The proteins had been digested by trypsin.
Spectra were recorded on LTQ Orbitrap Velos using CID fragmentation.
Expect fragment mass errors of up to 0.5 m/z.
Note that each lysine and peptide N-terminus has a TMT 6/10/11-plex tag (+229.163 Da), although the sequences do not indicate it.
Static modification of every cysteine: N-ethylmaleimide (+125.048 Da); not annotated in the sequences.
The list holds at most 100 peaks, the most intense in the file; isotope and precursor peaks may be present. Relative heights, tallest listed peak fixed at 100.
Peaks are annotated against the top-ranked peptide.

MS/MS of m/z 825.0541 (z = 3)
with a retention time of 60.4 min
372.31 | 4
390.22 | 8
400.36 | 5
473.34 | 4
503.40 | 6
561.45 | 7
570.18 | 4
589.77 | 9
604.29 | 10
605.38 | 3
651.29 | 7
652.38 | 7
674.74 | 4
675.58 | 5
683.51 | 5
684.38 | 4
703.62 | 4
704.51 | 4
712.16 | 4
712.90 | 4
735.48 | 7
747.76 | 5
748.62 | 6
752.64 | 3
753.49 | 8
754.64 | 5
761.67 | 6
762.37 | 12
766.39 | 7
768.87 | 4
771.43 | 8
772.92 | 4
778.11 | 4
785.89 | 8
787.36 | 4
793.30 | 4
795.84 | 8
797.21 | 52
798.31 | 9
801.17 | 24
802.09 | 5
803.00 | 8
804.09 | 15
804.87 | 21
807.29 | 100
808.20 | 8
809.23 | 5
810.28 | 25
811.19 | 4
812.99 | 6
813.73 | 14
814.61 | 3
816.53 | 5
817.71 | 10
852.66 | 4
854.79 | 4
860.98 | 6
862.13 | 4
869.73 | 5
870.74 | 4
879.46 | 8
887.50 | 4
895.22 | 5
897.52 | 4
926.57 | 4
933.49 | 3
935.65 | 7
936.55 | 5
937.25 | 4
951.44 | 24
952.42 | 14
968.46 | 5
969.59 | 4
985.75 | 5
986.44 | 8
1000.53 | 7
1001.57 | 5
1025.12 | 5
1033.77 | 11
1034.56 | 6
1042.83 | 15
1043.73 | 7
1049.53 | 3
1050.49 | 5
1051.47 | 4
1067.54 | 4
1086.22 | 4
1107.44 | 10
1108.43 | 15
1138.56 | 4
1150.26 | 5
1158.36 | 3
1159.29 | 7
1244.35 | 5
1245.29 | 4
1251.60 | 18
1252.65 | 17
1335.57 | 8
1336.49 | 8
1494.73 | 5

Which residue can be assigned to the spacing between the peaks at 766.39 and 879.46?
Gap: 113.07 | Match: leucine or isoleucine (L/I) | Residue mass: 113.08

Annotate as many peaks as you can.
y3 +SQR (390.22), y4 +L (503.40), y5 +T (604.29), y6 +M (735.48), y8 +ES (951.44), y10 +GV (1107.44), y11 +C (1335.57), b4 (651.29), b5 +D (766.39), b6 +I (879.46), b8 +GM (1067.54), b9 +A (1138.56), b17++ (1042.83), b17-H2O++ (1033.77), y5 M+1 (605.38), y8 M+1 (952.42), y11 M+1 (1336.49)

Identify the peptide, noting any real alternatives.
1. NGSYDIGMACGVESMTLSQR | confident

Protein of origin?
3-ketoacyl-CoA thiolase B, peroxisomal (Acaa1b, Q8VCH0), residues 139 to 158.